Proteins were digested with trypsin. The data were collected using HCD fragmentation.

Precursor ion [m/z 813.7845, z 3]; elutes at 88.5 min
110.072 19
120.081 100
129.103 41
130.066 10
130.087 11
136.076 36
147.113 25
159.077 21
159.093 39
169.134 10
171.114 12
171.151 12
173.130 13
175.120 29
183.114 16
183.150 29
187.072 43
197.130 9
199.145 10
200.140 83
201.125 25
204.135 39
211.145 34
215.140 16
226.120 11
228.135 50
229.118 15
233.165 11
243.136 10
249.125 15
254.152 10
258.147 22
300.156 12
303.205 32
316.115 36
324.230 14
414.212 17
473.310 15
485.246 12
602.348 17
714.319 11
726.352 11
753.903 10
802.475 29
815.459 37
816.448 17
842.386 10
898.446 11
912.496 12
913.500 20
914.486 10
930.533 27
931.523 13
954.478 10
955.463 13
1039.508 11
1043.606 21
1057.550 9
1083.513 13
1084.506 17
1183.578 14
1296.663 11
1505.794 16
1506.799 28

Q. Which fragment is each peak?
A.
  147.113 y1
  204.135 y2
  303.205 y3
  473.310 y5
  602.348 y6
  802.475 y8
  930.533 y9
  1043.606 y10
  228.135 b2
  414.212 b3
  485.246 b4
  714.319 b6
  898.446 b8
  129.103 y1-H2O
  130.087 y1-NH3
  913.500 y9-NH3
  912.496 y18-NH3^2
  200.140 a2
  300.156 int(DLA)
  159.093 imm W

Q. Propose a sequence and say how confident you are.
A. NIWANDLAASLNLLQSLEGIVGK
Confidence: 90%
Probably co-isolated: GEELFTGVVPILVELDGDVNGHK/3 at m/z 813.09, with b2 187.072, b3 316.115, y7 726.352, y10 1083.513, y14 1505.794